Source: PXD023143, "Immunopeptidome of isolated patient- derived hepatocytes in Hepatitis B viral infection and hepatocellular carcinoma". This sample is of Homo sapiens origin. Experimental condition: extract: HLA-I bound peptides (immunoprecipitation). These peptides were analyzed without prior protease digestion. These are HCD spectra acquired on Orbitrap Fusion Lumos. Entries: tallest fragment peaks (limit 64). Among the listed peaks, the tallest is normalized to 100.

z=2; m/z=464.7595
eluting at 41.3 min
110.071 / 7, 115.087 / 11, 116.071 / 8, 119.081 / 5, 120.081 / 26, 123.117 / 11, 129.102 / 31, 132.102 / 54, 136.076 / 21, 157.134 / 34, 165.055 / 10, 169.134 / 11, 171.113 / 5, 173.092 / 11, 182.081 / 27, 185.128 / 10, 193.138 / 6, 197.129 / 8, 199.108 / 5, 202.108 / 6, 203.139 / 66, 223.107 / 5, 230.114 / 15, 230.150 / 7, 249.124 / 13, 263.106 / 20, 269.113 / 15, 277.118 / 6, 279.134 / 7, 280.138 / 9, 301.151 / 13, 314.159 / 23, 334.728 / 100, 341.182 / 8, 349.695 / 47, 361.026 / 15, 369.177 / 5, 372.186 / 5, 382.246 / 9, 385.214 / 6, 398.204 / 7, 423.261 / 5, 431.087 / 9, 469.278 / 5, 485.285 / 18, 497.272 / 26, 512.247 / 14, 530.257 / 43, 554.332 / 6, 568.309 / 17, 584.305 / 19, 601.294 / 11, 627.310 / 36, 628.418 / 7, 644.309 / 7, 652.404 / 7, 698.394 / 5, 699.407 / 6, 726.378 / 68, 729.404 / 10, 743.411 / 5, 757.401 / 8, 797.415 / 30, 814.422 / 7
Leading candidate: TQKGDPVAI 0.99
Modifications: none; Precursor error: +2.0 ppm; Share of listed intensity explained: 37%; Taxon: Homo sapiens; Observed mass: 927.504 Da; Stretches of unproven order: T1-Q2, K3-D5
Interpreted peaks: y1 132.102; y2 203.139; y7 699.407; b2 230.114; b5 530.257; b6 627.310; b6^2+ 314.159; b7 726.378; b8 797.415; y2-H2O 185.128; b3-NH3 341.182; b4-NH3 398.204; b5-H2O 512.247; int KGD 301.151; int GDPV 369.177